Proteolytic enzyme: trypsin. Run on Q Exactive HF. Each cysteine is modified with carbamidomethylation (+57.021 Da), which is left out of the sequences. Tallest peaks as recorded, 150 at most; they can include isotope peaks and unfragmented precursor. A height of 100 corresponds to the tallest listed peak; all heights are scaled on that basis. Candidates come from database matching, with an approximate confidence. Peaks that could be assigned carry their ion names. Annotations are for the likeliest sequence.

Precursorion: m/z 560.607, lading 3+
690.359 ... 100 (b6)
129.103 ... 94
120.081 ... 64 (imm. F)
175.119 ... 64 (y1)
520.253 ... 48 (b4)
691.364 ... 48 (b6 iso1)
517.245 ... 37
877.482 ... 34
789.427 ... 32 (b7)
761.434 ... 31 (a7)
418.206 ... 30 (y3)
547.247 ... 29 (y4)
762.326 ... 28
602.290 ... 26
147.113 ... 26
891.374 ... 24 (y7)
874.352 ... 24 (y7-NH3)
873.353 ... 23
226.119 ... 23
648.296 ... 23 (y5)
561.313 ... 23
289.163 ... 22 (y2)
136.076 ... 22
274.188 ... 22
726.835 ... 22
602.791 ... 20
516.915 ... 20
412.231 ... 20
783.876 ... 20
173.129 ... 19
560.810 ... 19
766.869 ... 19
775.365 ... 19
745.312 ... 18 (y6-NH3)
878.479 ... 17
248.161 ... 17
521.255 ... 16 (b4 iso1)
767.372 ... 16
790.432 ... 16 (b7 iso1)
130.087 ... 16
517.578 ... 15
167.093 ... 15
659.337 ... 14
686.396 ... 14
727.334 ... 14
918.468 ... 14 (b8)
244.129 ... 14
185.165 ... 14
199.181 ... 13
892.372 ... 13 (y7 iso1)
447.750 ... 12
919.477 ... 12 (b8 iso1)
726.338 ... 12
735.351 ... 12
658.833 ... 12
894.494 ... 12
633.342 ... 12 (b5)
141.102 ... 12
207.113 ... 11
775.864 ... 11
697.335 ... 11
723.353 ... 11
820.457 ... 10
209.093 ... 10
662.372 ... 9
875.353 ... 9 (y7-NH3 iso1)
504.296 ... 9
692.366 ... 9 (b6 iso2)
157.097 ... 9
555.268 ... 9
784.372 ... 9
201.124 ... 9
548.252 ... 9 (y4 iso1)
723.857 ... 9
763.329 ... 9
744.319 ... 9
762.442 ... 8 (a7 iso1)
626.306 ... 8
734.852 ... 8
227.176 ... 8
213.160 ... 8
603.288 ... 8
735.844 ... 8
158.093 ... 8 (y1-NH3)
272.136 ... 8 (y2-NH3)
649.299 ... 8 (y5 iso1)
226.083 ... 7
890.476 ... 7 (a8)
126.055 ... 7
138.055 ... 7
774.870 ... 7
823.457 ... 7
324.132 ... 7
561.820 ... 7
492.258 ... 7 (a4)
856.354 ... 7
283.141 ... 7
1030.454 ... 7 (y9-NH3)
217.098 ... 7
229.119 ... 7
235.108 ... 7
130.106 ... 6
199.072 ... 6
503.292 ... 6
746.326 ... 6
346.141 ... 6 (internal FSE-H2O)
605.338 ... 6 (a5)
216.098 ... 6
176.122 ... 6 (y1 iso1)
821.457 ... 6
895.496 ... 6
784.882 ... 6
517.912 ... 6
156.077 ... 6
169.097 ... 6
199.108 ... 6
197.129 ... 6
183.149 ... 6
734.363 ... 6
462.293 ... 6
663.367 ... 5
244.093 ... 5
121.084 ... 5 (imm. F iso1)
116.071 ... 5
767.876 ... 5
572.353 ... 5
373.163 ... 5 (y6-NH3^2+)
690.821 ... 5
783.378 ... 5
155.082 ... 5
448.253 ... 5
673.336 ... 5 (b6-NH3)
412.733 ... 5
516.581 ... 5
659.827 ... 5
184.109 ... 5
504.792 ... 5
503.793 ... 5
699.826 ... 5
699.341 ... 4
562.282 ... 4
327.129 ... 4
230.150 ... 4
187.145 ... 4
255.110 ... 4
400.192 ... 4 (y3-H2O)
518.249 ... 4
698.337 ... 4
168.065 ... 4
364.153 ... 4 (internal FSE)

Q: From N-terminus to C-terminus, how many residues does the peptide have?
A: The peptide is 14 residues long.

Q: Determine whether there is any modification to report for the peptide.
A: Modifications to report: none.

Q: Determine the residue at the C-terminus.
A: R (arginine).

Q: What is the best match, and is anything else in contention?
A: RFSEIGVENTEENR (secure, 99%)

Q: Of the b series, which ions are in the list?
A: b4, b5, b6, b7 and b8.